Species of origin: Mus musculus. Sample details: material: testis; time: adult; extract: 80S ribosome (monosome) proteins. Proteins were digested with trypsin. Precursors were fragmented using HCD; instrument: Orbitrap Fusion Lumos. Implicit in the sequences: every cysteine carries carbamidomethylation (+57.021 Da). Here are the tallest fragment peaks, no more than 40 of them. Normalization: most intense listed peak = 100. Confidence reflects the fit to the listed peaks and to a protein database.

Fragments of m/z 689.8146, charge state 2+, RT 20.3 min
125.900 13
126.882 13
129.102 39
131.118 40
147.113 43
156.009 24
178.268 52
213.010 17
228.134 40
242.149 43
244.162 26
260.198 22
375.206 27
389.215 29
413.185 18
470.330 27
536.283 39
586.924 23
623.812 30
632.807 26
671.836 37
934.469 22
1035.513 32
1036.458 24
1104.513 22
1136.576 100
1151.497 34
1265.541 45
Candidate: INDDQEQFNQK (99%)
PTMs: none; Chemical formula: C57H87N17O23; Theoretical neutral mass: 1377.6161 Da; Bonds covered: 5 of 10; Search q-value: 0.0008; Protein: Phosphatidylethanolamine-binding protein 4 (Pebp4, Q9D9G2); Location: 232-242; Species: Mus musculus
Annotation: y1-H2O 129.102, y1 147.113, b2 228.134, y3 389.215, y4 536.283, y9 1151.497, y10 1265.541